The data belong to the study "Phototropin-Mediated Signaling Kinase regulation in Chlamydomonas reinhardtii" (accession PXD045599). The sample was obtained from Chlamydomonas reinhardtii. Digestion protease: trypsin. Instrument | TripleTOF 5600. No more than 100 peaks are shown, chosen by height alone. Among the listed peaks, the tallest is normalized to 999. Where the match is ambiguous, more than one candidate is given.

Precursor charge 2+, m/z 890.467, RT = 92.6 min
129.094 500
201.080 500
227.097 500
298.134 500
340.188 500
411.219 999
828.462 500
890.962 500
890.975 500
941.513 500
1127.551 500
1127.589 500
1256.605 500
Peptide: LPEALEDAIEELAPNR (0.90)
Explained intensity: 43%
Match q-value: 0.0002
Organism: Chlamydomonas reinhardtii
Measured neutral mass: 1778.919 Da
Order not fixed by the main ion series: L1-E3, D7-A8, I9-R16
Ions assigned: 941.513 (y8); 1127.551 (y10); 1256.605 (y11); 340.188 (b3); 411.219 (b4)